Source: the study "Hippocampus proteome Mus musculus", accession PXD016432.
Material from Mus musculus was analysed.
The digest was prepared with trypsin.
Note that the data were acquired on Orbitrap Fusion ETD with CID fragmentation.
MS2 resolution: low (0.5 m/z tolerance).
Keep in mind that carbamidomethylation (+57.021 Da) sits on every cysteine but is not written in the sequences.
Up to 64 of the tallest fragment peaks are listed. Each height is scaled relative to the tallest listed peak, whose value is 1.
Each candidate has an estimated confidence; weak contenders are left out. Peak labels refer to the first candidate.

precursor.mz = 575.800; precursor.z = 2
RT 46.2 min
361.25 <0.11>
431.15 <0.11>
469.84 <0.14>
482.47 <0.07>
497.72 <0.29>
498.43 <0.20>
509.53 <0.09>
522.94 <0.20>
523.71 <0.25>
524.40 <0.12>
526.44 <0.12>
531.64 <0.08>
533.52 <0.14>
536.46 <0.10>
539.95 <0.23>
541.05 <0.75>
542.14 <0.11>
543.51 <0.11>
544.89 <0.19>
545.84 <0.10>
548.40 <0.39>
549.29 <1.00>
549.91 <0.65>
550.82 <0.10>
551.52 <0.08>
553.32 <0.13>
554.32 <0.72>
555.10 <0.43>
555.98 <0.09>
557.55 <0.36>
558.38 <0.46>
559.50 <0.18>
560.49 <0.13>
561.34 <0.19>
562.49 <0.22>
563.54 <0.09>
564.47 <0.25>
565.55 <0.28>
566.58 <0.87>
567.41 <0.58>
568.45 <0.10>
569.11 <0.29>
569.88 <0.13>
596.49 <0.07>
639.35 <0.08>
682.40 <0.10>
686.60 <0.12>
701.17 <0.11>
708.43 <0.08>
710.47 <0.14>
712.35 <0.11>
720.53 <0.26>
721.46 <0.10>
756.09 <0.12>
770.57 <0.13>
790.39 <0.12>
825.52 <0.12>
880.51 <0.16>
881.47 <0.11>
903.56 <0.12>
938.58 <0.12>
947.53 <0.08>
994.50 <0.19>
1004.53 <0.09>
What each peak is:
ion	m/z
y3	361.25
b3	431.15
y4	524.40
precursor-H2O++	566.58
y6	720.53
y6 iso1	721.46
b6	790.39
y7	880.51
y7 iso1	881.47
b7	903.56
y8	994.50
b8	1004.53
First choice: [+43.0058]-INCPVYITK (fair)
Measured neutral mass: 1149.585 Da